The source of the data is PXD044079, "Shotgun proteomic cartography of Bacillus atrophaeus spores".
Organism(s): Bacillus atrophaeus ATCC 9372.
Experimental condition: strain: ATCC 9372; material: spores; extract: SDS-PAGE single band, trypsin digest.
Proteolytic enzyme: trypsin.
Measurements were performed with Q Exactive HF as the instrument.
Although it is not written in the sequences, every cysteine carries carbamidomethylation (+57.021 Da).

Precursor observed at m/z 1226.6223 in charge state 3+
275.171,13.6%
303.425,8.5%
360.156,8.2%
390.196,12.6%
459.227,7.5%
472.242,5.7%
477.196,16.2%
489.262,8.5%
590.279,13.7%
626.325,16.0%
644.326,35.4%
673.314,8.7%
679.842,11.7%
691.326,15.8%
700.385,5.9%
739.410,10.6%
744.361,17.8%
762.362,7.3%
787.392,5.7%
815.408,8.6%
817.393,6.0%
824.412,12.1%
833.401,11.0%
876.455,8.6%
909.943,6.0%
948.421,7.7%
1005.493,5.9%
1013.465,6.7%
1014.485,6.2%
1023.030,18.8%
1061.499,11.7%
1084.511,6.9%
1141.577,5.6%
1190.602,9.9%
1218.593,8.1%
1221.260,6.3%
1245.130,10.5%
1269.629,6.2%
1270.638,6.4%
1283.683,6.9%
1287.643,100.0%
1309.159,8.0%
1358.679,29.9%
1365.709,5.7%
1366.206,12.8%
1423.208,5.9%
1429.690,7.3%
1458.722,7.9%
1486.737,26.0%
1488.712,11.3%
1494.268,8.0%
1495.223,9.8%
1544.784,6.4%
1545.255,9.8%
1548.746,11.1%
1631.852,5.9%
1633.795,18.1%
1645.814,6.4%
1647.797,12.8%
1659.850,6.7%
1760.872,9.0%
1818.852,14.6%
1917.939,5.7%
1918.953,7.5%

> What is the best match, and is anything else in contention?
{"DVFDLTAADIKPFDVIVNAFGAAPGQEHLHVDAGK": "secure"}

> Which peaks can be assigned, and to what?
y3 275.171
int. PFD 360.156
y4 390.196
y5-NH3 472.242
b4 477.196
y5 489.262
b5 590.279
y6 626.325
y12++ 644.326
b6-H2O 673.314
y13++ 679.842
b6 691.326
y7 739.410
b7-H2O 744.361
b7 762.362
b8-H2O 815.408
y16++ 817.393
b15++ 824.412
b8 833.401
y8 876.455
y18++ 909.943
b9 948.421
y9 1005.493
b19++ 1023.030
b10 1061.499
y11 1190.602
y24++ 1245.130
b12-NH3 1269.629
y12-NH3 1270.638
y12 1287.643
y25++ 1309.159
y13 1358.679
y26++ 1365.709
y26++ isotope 1366.206
y27++ 1423.208
y14 1429.690
y28++ 1458.722
y15 1486.737
y29++ 1494.268
y30++ 1544.784
b14 1548.746
y16 1633.795
b15 1647.797
b16 1760.872
y18 1818.852
y19 1917.939
y19 isotope 1918.953

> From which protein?
Oxidoreductase (BATR1942_16265, A0ABM5M227), residues 48 to 82.

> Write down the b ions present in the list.
b4, b5, b6, b7, b8, b9, b10, b14, b15, b16 and b19.

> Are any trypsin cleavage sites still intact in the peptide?
Missed cleavages: none.